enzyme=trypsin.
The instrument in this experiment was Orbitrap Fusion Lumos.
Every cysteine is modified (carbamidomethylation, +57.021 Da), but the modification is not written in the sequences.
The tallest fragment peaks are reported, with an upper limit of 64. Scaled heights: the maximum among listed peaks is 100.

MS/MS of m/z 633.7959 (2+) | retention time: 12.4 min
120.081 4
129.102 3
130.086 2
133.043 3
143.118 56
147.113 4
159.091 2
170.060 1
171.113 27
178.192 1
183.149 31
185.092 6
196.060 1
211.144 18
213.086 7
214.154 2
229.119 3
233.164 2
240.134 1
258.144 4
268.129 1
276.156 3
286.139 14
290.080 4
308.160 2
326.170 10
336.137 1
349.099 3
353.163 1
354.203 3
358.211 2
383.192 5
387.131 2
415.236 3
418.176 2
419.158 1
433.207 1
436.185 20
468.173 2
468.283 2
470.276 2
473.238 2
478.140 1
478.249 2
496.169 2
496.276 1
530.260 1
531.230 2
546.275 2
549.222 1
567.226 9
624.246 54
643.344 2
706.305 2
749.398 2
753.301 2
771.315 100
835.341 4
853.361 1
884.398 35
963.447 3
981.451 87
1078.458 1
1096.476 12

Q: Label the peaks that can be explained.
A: 147.113 [y1 +K], 276.156 [y2 +E], 436.185 [y3 +C], 567.226 [y4 +M], 624.246 [y5 +G], 771.315 [y6 +F], 884.398 [y7 +L], 981.451 [y8 +P], 1096.476 [y9 +D], 171.113 [b2 +GL], 286.139 [b3 +D], 383.192 [b4 +P], 496.276 [b5 +L], 643.344 [b6 +F], 129.102 [y1-H2O], 130.086 [y1-NH3], 418.176 [y3-H2O], 419.158 [y3-NH3], 753.301 [y6-H2O], 963.447 [y8-H2O], 1078.458 [y9-H2O], 268.129 [b3-H2O], 143.118 [a2], 258.144 [a3], 468.283 [a5], 183.149 [PL-CO internal], 185.092 [DP-CO internal], 211.144 [PL internal], 213.086 [DP internal], 229.119 [LD internal], 290.080 [CE internal], 326.170 [LDP internal], 336.137 [FGM internal], 349.099 [GMC internal], 358.211 [PLF internal], 415.236 [PLFG internal], 473.238 [DPLF internal], 478.140 [GMCE internal], 496.169 [FGMC internal], 546.275 [PLFGM internal], 706.305 [PLFGMC internal], 120.081 [imm. F], 133.043 [imm. C(cam)]

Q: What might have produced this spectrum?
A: GLDPLFGMCEK (99%)

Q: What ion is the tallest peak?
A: m/z 771.315 is y6: the last 6 residues (FGMCEK), charge 1+.

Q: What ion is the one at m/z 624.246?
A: m/z: 624.246 | Ion: y5 | Description: the last 5 residues (GMCEK), charge 1+

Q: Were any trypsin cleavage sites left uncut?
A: No site was missed.

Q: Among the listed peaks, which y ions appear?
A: y1, y2, y3, y4, y5, y6, y7, y8 and y9.